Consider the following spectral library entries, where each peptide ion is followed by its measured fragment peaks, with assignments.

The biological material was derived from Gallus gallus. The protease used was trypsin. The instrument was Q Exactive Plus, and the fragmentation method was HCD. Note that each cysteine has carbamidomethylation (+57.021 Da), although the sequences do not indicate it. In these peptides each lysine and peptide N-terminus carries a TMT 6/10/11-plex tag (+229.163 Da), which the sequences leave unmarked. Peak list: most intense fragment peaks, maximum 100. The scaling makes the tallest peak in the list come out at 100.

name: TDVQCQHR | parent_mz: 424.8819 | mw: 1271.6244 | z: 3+
Peak	m/z	intensity	label
1	101.071	19	Q immonium
2	109.164	3
3	110.072	17	H immonium
4	112.087	7	R-NH3 immonium
5	112.768	3
6	133.043	9	C(cam) immonium
7	156.592	5	y2(2+)
8	158.092	5	y1-NH3
9	175.119	35	y1
10	230.170	5	cleaved tag
11	248.115	3
12	248.181	4
13	260.855	3
14	295.152	4	y2-NH3
15	303.223	4	a1
16	312.178	10	y2
17	331.217	4	b1
18	345.696	5
19	376.274	4
20	392.235	5
21	419.205	4	precursor-NH3(3+)
22	423.210	7	y3-NH3
23	440.237	12	y3
24	445.242	6
25	446.182	6
26	446.244	100	b2
27	500.005	3
28	517.316	7	a3
29	545.313	25	b3
30	562.338	12
31	593.324	4
32	600.267	30	y4
33	673.370	10	b4
34	703.297	4
35	707.395	4
36	711.297	15	y5-NH3
37	712.291	6
38	728.325	6	y5
39	1205.154	4
Match confidence: 99%